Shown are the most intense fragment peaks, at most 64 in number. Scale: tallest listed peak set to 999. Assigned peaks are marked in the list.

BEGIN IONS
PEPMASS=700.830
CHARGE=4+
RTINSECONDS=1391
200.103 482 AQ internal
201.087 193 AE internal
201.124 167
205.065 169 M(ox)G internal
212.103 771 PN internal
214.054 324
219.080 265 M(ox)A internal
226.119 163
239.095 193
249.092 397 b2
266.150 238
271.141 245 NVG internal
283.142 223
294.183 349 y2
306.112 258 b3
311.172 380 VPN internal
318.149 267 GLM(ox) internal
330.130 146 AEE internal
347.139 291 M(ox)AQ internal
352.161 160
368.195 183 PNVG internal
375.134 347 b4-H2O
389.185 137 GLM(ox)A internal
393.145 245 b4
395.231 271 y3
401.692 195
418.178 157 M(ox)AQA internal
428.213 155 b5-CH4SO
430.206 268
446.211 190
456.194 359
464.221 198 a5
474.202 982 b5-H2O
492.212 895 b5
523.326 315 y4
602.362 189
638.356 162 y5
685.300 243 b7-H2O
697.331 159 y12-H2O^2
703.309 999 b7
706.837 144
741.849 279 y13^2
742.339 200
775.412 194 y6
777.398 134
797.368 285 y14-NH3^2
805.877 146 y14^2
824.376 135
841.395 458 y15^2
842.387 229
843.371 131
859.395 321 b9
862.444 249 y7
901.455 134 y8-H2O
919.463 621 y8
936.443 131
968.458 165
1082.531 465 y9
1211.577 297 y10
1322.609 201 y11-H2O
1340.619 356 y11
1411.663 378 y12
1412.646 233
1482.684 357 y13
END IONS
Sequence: TM(ox)GSVPNVGLM(ox)AQAAEEYGSHDKTFK
Match confidence: high
Modifications: oxidation on M2 and oxidation on M11 | Explained intensity: 78% | Bond coverage: 20 of 25 | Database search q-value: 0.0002 | Source protein: Isocitrate dehydrogenase [NADP] (idh, A0A0K2G8E9) | Protein positions: 404-429 | Order not shown by the fragments: T1-M2, P6-N7, V8-G9, L10-M11, F25-K26

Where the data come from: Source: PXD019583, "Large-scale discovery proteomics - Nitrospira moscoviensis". The material is from Nitrospira moscoviensis. Sample conditions: strain: M-1; genome: NZ_CP011801.1; material: cells; medium: NOB mineral salts medium with nitrite; setting: membrane bioreactor, steady state; extract: membrane protein fraction (DDM solubilised). enzyme=trypsin. The data come from Q Exactive.